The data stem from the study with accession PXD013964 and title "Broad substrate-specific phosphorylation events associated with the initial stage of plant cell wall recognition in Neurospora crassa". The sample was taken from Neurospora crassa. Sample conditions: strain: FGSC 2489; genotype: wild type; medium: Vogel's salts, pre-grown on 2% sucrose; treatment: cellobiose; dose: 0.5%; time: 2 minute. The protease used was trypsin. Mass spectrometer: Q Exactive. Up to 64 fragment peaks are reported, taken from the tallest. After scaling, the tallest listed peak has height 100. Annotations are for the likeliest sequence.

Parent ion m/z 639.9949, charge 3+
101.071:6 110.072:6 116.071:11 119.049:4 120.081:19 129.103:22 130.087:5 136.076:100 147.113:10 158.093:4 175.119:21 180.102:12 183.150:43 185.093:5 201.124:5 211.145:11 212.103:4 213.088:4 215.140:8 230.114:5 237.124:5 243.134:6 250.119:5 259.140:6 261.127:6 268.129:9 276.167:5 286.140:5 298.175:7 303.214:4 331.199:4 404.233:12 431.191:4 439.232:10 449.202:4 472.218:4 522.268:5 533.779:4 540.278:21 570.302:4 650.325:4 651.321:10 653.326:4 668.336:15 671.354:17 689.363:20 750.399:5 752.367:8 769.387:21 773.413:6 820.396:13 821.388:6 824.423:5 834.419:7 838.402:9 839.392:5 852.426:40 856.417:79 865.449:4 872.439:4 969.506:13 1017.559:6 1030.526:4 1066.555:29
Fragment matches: 101.07 is imm. Q, 120.08 is b3-H2O++, 136.08 is imm. Y, 158.09 is y1-NH3, 175.12 is y1, 183.15 is int. PI-CO, 185.09 is int. PS, 201.12 is int. IS, 211.15 is int. PI, 212.10 is int. TQ-H2O, 230.11 is int. TQ, 259.14 is y2-NH3, 268.13 is int. PST-H2O, 276.17 is y2, 286.14 is int. PST, 298.18 is int. PIS, 404.23 is b4, 439.23 is y3, 449.20 is int. PSTY, 522.27 is y4-H2O, 533.78 is y9++, 540.28 is y4, 570.30 is b6-H2O, 650.33 is y5-H2O, 668.34 is y5, 671.35 is b7-H2O, 689.36 is b7, 752.37 is y6-NH3, 769.39 is y6, 834.42 is b8-H2O, 838.40 is y7-H2O, 839.39 is y7-NH3, 852.43 is b8, 856.42 is y7, 872.44 is b16++, 969.51 is y8, 1066.56 is y9
Match: KAGFPSTYPISTQTYTR
ID confidence: 99%
Formula: C87H132N22O27
Calculated monoisotopic mass: 1916.9632 Da
Share of listed intensity explained: 76%
Backbone bonds with an ion: 11 of 16
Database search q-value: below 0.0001
Source protein: Adenylosuccinate lyase (ad-4, Q7SBI4)
Protein positions: 225-241
Organism: Neurospora crassa
Precursor neutral mass: 1916.963 Da
Residues whose order the peaks leave open: K1-F4, P5-T7